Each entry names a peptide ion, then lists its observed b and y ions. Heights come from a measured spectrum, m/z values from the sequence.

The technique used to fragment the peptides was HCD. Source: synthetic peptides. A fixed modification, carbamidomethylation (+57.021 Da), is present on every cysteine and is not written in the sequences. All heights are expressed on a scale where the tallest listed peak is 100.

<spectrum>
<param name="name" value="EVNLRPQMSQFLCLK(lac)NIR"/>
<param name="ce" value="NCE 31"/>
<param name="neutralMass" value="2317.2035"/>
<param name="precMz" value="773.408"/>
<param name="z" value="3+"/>
<mz>175.119 229.118 288.203 343.161 358.227 402.246 419.233 456.245 484.753 528.269 592.298 602.362 612.346 665.832 715.446 722.374 837.458 968.498 988.561 1016.011 1055.530 1183.589 1330.657 1443.741</mz>
<intensity>100 41 12 11 10 60 13 7 13 17 8 68 29 12 64 2 27 12 1 1 21 45 7 7</intensity>
<label>"y1" "b2" "y2" "b3" "y5++" "y3" "b7++" "b4" "b8++" "b9++" "b10++" "y4" "b5" "b11++" "y5" "b12++" "b7" "b8" "y7" "b16++" "b9" "b10" "b11" "b12"</label>
</spectrum>

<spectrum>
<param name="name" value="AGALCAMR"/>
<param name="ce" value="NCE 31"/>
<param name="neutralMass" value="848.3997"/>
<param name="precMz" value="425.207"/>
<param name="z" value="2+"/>
<mz>129.066 175.119 200.103 269.117 306.159 313.187 325.659 361.178 377.197 537.227 650.311 675.295 721.348 778.370</mz>
<intensity>35 28 41 9 7 2 17 6 24 100 42 2 17 22</intensity>
<label>"b2" "y1" "b3" "y4++" "y2" "b4" "y5++" "y6++" "y3" "y4" "y5" "b7" "y6" "y7"</label>
</spectrum>

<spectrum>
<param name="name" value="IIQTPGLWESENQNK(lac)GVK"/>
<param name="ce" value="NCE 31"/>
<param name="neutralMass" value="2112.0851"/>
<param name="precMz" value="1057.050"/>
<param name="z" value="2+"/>
<mz>147.113 227.175 246.181 303.203 355.234 456.282 503.319 538.273 553.334 610.356 617.362 695.833 723.440 745.420 829.413 859.463 879.936 909.519 943.966 983.997 988.506 1000.508 1038.562 1075.538 1125.594 1204.580 1390.660 1503.744 1560.765 1657.818 1758.866</mz>
<intensity>11 33 4 28 72 44 8 3 1 5 11 2 12 11 100 17 24 2 7 1 9 2 2 45 1 36 41 2 11 66 9</intensity>
<label>"y1" "b2" "y2" "y3" "b3" "b4" "y4" "y9++" "b5" "b6" "y5" "y11++" "b7" "y6" "y14++" "y7" "y15++" "b8" "y16++" "b17++" "y8" "y17++" "b9" "y9" "b10" "y10" "y11" "y12" "y13" "y14" "y15"</label>
</spectrum>

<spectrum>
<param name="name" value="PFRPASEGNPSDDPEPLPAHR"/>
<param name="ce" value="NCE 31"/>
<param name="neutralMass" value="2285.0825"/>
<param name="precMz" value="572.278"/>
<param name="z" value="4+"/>
<mz>175.119 201.118 240.638 297.180 312.178 328.679 345.706 383.215 393.201 401.230 421.711 444.218 458.754 478.733 480.268 482.232 498.282 501.239 527.259 544.253 569.319 570.775 573.264 593.352 628.289 656.352 665.823 685.802 690.405 730.351 751.355 798.850 819.447 842.416 847.376 859.392 916.500 952.445 956.458 1031.527 1053.511 1255.570 1370.597 1596.693</mz>
<intensity>24 9 21 6 1 3 14 4 2 11 2 6 11 19 85 3 3 1 13 5 3 5 100 7 3 4 7 39 80 1 2 11 4 8 16 1 10 1 41 1 1 2 1 1</intensity>
<label>"y1" "b3++" "y4++" "y5++" "y2" "b6++" "y6++" "y3" "b7++" "b3" "b8++" "y12+++" "y8++" "b9++" "y4" "y13+++" "b4" "y14+++" "b10++" "y15+++" "b5" "b11++" "y16+++" "y5" "b12++" "b6" "y12++" "b13++" "y6" "y20+++" "y14++" "b15++" "y7" "b8" "b16++" "y16++" "y8" "b18++" "b9" "y9" "b10" "b12" "b13" "b15"</label>
</spectrum>

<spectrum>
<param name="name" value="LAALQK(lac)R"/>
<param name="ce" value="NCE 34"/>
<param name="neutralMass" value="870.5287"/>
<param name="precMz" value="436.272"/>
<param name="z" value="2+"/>
<mz>175.119 185.128 256.166 308.692 375.235 503.294 616.378 687.415 758.452</mz>
<intensity>85 84 20 3 12 40 36 100 56</intensity>
<label>"y1" "b2" "b3" "y4++" "y2" "y3" "y4" "y5" "y6"</label>
</spectrum>

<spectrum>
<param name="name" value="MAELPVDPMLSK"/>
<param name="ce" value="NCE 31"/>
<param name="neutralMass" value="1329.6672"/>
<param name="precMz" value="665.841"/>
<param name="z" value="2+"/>
<mz>147.113 203.085 234.145 332.127 347.229 443.739 445.212 478.269 500.281 542.264 575.322 690.349 853.412 886.470 999.554 1128.597 1199.634</mz>
<intensity>14 61 10 100 18 23 15 6 10 4 62 8 6 75 13 5 2</intensity>
<label>"y1" "b2" "y2" "b3" "y3" "y8++" "b4" "y4" "y9++" "b5" "y5" "y6" "b8" "y8" "y9" "y10" "y11"</label>
</spectrum>

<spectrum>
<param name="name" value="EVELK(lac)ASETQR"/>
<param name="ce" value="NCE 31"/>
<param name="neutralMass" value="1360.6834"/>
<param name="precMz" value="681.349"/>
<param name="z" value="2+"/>
<mz>175.119 229.118 303.178 358.161 404.225 415.219 446.230 471.245 502.772 530.264 533.268 620.300 691.337 742.398 891.453 1004.537 1133.580</mz>
<intensity>52 39 6 27 11 2 6 17 1 5 9 47 100 2 37 32 21</intensity>
<label>"y1" "b2" "y2" "b3" "y3" "b7++" "y7++" "b4" "y8++" "b9++" "y4" "y5" "y6" "b6" "y7" "y8" "y9"</label>
</spectrum>